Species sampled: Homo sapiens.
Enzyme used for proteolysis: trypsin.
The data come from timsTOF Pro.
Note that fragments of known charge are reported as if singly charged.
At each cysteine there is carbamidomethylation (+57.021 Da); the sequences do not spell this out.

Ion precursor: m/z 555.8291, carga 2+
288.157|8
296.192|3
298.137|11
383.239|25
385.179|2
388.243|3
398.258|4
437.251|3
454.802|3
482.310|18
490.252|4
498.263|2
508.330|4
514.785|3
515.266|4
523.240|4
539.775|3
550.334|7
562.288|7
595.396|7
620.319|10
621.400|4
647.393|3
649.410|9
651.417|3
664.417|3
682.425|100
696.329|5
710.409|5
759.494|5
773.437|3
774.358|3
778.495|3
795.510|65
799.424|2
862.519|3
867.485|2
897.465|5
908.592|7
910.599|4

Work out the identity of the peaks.
a3 at 288.157, b3-H2O at 298.137, y3 at 383.239, y7 2+ at 398.258, int(SIVH) at 437.251, y8 2+ at 454.802, y4 at 482.310, y5 at 595.396, y6-H2O at 664.417, y6 at 682.425, b7-H2O at 710.409, y7 at 795.510, y8 at 908.592

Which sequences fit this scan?
DSILSIVHVK (99%)